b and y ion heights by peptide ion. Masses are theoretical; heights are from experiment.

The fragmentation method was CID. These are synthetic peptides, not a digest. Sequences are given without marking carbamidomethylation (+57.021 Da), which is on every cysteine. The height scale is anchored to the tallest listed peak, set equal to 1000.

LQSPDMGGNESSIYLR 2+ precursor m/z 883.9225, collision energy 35
(288.203 25)(y2+) (329.182 97)(b3+) (426.235 22)(b4+) (451.266 166)(y3+) (491.254 7)(y8++)
(541.262 48)(b5+) (548.275 30)(y10++) (564.350 64)(y4+) (613.795 47)(y11++) (651.382 92)(y5+)
(671.309 22)(y12++) (672.302 61)(b6+) (719.835 781)(y13++) (729.324 48)(b7+) (738.414 172)(y6+)
(763.351 1000)(y14++) (786.345 32)(b8+) (827.380 73)(y15++) (867.457 192)(y7+) (900.388 23)(b9+)
(981.500 36)(y8+) (1029.431 50)(b10+) (1038.521 131)(y9+) (1095.543 289)(y10+) (1116.463 25)(b11+)
(1203.495 60)(b12+) (1226.583 117)(y11+) (1316.579 68)(b13+) (1341.610 29)(y12+) (1438.663 298)(y13+)
(1479.642 35)(b14+) (1525.695 315)(y14+) (1592.726 50)(b15+)

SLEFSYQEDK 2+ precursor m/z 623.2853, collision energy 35
(201.123 268)(b2+) (262.140 80)(y2+) (330.166 302)(b3+) (341.656 3)(y5++) (385.172 25)(y6++)
(391.182 157)(y3+) (477.234 225)(b4+) (519.241 206)(y4+) (523.227 341)(y8++) (564.266 126)(b5+)
(579.769 59)(y9++) (682.304 280)(y5+) (727.330 62)(b6+) (769.336 708)(y6+) (855.388 79)(b7+)
(916.405 1000)(y7+) (984.431 81)(b8+) (1045.447 860)(y8+) (1099.458 75)(b9+) (1158.531 2)(y9+)

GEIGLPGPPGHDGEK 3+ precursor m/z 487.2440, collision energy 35
(147.113 1)(y1+) (167.092 1)(y3++) (187.071 100)(b2+) (276.155 1)(y2+) (300.155 88)(b3+)
(321.646 1)(y6++) (333.177 15)(y3+) (357.177 21)(b4+) (370.172 2)(y7++) (418.698 73)(y8++)
(447.209 17)(y9++) (448.204 9)(y4+) (470.261 158)(b5+) (495.736 538)(y10++) (506.764 1)(b11++)
(552.278 90)(y11++) (564.278 1)(b12++) (567.314 7)(b6+) (580.788 1000)(y12++) (585.263 2)(y5+)
(624.335 6)(b7+) (642.284 4)(y6+) (657.310 5)(b14++) (721.388 12)(b8+) (739.337 16)(y7+)
(818.441 9)(b9+) (836.390 8)(y8+) (875.462 5)(b10+) (893.411 4)(y9+) (990.464 2)(y10+)

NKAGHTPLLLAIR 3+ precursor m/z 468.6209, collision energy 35
(144.605 1)(y2++) (175.119 26)(y1+) (180.124 5)(y3++) (186.106 7)(b4++) (236.666 27)(y4++)
(243.145 81)(b2+) (254.635 38)(b5++) (288.203 99)(y2+) (293.208 9)(y5++) (305.159 230)(b6++)
(314.182 31)(b3+) (353.685 20)(b7++) (359.240 202)(y3+) (371.204 13)(b4+) (398.276 1000)(y7++)
(410.227 168)(b8++) (448.800 203)(y8++) (472.324 75)(y4+) (508.263 183)(b5+) (517.329 21)(y9++)
(523.311 136)(b10++) (545.840 60)(y10++) (558.830 56)(b11++) (581.359 491)(y11++) (585.408 302)(y5+)
(609.310 353)(b6+) (615.372 20)(b12++) (645.406 70)(y12++) (698.492 55)(y6+) (706.363 2)(b7+)
(795.545 352)(y7+) (819.447 11)(b8+) (896.593 12)(y8+) (932.531 6)(b9+) (1090.673 1)(y10+)
(1116.652 1)(b11+)

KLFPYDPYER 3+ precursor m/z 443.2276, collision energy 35
(152.584 2)(y2++) (175.119 8)(y1+) (195.131 1)(b3++) (234.116 12)(y3++) (242.186 87)(b2+)
(282.642 1000)(y4++) (304.162 36)(y2+) (325.189 33)(b5++) (340.156 156)(y5++) (382.703 321)(b6++)
(389.255 174)(b3+) (421.688 6)(y6++) (431.229 67)(b7++) (467.225 78)(y3+) (470.214 79)(y7++)
(486.307 106)(b4+) (512.761 11)(b8++) (543.748 53)(y8++) (564.278 543)(y4+) (577.282 4)(b9++)
(600.290 6)(y9++) (649.371 84)(b5+) (679.305 102)(y5+) (764.398 334)(b6+) (842.368 2)(y6+)
(861.451 4)(b7+) (939.421 1)(y7+) (1024.514 1)(b8+)

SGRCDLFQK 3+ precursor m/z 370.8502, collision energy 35
(138.089 3)(y2++) (145.061 15)(b2+) (147.113 64)(y1+) (151.085 5)(b3++) (211.624 48)(y3++)
(231.100 22)(b4++) (268.166 65)(y4++) (275.171 61)(y2+) (288.613 343)(b5++) (301.162 22)(b3+)
(325.679 21)(y5++) (345.155 417)(b6++) (418.690 66)(b7++) (422.240 1000)(y3+) (461.193 30)(b4+)
(482.719 88)(b8++) (483.745 90)(y7++) (512.256 238)(y8++) (535.324 167)(y4+) (576.219 145)(b5+)
(650.351 19)(y5+) (689.304 65)(b6+) (810.381 2)(y6+) (836.372 21)(b7+) (966.483 1)(y7+)

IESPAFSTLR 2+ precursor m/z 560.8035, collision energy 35
(175.119 20)(y1+) (243.134 397)(b2+) (288.203 12)(y2+) (312.179 26)(y5++) (330.166 264)(b3+)
(389.251 28)(y3+) (396.224 92)(y7++) (427.219 54)(b4+) (439.740 484)(y8++) (476.283 119)(y4+)
(498.256 30)(b5+) (504.261 15)(y9++) (623.351 102)(y5+) (645.324 69)(b6+) (694.388 28)(y6+)
(732.356 16)(b7+) (791.441 535)(y7+) (833.404 7)(b8+) (878.473 1000)(y8+) (946.488 17)(b9+)
(1007.516 33)(y9+)

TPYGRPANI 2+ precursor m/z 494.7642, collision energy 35
(199.108 104)(b2+) (246.145 32)(y2+) (288.150 3)(b5++) (314.182 3)(y6++) (317.182 5)(y3+)
(336.677 1)(b6++) (362.171 105)(b3+) (372.195 25)(b7++) (395.714 316)(y7++) (414.235 92)(y4+)
(419.193 29)(b4+) (429.217 354)(b8++) (444.240 1000)(y8++) (570.336 39)(y5+) (575.294 108)(b5+)
(627.357 336)(y6+) (672.346 4)(b6+) (743.383 42)(b7+) (790.421 468)(y7+) (857.426 45)(b8+)
(887.473 22)(y8+)